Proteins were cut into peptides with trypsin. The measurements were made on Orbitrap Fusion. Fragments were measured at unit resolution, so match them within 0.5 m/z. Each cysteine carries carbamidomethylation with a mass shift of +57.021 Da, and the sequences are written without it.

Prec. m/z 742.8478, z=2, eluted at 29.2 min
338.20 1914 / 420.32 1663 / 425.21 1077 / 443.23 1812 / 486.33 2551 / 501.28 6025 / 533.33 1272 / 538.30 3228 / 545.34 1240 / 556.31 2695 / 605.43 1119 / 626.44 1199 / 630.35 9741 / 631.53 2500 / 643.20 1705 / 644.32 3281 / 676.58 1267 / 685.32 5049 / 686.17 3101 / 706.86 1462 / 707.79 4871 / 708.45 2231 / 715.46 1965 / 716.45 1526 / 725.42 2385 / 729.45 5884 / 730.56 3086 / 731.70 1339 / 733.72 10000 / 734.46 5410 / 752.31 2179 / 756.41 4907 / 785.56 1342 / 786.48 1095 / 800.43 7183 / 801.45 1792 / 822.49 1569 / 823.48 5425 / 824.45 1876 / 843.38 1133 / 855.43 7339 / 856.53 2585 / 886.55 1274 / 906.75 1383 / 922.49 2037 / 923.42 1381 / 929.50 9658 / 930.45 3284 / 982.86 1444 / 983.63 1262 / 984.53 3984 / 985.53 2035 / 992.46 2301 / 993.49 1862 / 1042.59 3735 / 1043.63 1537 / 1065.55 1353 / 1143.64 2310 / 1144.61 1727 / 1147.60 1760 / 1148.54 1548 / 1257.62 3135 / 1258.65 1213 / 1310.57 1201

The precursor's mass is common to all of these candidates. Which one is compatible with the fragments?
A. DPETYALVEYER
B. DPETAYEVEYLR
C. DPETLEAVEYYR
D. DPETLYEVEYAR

Pick C, DPETLEAVEYYR.

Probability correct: 0.99
Peak identities:
338.20 → y2
425.21 → b4-H2O
443.23 → b4
501.28 → y3
538.30 → b5-H2O
556.31 → b5
630.35 → y4
631.53 → y4 13C
685.32 → b6
729.45 → y5
730.56 → y5 13C
733.72 → prec-H2O++
756.41 → b7
800.43 → y6
801.45 → y6 13C
855.43 → b8
856.53 → b8 13C
929.50 → y7
930.45 → y7 13C
984.53 → b9
985.53 → b9 13C
1042.59 → y8
1043.63 → y8 13C
1143.64 → y9
1144.61 → y9 13C
1147.60 → b10
1148.54 → b10 13C
1310.57 → b11